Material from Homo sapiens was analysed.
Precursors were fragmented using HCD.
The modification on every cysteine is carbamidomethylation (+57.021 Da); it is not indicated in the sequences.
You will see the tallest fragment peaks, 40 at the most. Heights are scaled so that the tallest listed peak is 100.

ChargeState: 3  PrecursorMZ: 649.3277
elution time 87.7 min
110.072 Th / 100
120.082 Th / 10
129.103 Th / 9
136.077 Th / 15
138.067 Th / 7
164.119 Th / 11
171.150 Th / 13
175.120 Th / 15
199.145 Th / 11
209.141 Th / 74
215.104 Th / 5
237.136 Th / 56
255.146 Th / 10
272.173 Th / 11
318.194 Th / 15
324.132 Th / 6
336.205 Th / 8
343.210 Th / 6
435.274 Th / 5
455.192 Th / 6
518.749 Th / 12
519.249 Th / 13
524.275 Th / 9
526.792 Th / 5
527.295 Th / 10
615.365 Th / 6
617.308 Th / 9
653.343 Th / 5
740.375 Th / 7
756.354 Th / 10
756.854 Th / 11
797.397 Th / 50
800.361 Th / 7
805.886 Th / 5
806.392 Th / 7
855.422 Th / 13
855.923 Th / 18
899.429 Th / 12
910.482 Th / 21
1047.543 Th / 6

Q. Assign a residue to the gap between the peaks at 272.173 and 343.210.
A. That is a gap of 71.037, so it matches alanine (A) (residue mass 71.037).

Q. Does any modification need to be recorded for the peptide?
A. No reportable modification.

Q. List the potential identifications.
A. HVVVYDGEHLGSFYAPR, probability 0.99

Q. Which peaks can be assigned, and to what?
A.
y1	175.120
y2	272.173
y3	343.210
y5	653.343
y6	740.375
y7	797.397
y8	910.482
y9	1047.543
y9²⁺	524.275
y11²⁺	617.308
y13²⁺	756.354
y14²⁺	805.886
y15²⁺	855.422
b2	237.136
b3	336.205
b4	435.274
b8	899.429
b9²⁺	518.749
y2-NH3	255.146
b3-H2O	318.194
a2	209.141
int VV-CO	171.150
int VV	199.145
int GEH	324.132
int GSFY	455.192
imm. H	110.072
imm. F	120.082
imm. Y	136.077
b9²⁺+i	519.249
y13²⁺+i	756.854
y14²⁺+i	806.392
y15²⁺+i	855.923

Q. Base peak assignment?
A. The ion observed at m/z 110.072 is imm. H. It represents the immonium ion of histidine.